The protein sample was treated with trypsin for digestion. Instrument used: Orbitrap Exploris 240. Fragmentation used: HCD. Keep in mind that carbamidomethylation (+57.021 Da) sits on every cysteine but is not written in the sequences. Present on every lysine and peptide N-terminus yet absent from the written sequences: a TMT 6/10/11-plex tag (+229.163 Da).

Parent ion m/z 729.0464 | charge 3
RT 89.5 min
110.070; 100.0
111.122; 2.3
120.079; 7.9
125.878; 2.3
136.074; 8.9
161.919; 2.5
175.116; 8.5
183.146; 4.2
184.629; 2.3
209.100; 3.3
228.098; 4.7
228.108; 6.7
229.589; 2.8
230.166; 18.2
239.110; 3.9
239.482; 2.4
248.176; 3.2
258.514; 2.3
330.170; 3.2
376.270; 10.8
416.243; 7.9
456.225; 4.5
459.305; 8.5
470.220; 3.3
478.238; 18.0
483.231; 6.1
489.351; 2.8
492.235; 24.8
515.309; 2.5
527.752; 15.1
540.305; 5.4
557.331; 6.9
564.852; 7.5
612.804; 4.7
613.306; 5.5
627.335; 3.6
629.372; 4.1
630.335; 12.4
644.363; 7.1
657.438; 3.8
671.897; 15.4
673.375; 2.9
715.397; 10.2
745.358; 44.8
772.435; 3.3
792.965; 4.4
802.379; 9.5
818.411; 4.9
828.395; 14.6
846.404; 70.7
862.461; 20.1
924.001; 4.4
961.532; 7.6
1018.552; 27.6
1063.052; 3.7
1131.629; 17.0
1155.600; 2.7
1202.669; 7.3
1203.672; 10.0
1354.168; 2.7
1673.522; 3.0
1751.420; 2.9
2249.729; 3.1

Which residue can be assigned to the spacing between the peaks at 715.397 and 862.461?
The spacing of 147.064 matches phenylalanine (F), whose residue mass is 147.068.

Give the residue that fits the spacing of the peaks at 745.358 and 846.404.
Difference 101.046, in line with threonine (T) (residue mass 101.048).

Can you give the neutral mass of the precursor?
The calculation (m/z − 1.00728) × 3 returns 2184.117 Da.

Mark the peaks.
175.116 y(1) +R, 557.331 y(5), 644.363 y(6) +S, 715.397 y(7) +A, 862.461 y(8) +F, 961.532 y(9) +V, 1018.552 y(10) +G, 1131.629 y(11) +L, 1202.669 y(12) +A, 416.243 b(1) +W, 515.309 b(2) +V, 630.335 b(3) +D, 745.358 b(4) +D, 846.404 b(5) +T, 492.235 b(6)++ +H, 527.752 b(7)++ +A, 612.804 b(9)++ +LG, 330.170 y(3)-NH3, 540.305 y(5)-NH3, 627.335 y(6)-NH3, 828.395 b(5)-H2O, 483.231 b(6)-H2O++, 818.411 a(5), 209.100 int(HA), 239.110 int(TH), 110.070 imm(H), 120.079 imm(F), 230.166 whole tag, 613.306 b(9)++ 13C, 1203.672 y(12) 13C

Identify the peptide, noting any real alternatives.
{"WVDDTHALGVFASPITAR": 0.99}

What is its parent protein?
Coiled-coil domain-containing protein R3HCC1L (R3hcc1l, Q8BJM3), residues 659 to 676.

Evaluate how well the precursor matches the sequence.
Since the calculated m/z is 729.0583, the error works out to -16.3 ppm.

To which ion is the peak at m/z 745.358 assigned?
The m/z 745.358 peak is b(4), meaning the first 4 residues (WVDD), charge 1+.